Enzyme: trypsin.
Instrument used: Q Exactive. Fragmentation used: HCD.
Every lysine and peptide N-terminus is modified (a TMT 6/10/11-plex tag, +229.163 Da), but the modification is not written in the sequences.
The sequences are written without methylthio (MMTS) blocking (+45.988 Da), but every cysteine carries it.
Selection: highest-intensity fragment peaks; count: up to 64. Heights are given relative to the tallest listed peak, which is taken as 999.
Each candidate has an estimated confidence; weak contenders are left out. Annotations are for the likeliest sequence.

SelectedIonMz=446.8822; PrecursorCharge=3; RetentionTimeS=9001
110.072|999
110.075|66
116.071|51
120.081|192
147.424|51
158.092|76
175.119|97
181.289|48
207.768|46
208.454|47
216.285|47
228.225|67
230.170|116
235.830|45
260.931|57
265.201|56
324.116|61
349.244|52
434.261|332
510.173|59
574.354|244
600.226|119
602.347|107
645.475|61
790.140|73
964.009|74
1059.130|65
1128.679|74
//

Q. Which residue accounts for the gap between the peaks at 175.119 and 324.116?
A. It works out to 148.997, which fits cysteine (C) with methylthio (MMTS) blocking (residue mass 148.997).

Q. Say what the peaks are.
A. 175.119 is y1; 324.116 is y2; 600.226 is y4; 434.261 is b2; 602.347 is b4; 158.092 is y1-NH3; 349.244 is a1; 574.354 is a4; 110.072 is imm H; 120.081 is imm F; 230.170 is tag ion

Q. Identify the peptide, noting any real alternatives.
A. FGPAHFECR (prob. 99%)

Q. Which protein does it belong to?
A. Titin (titin, O97791), residues 1664 to 1672 (other genes whose proteins hold it: 1).

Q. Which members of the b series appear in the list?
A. b2 and b4.

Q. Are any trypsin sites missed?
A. No site was missed.

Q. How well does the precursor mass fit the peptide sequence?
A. The expected m/z is 446.8810, making the error +2.7 ppm.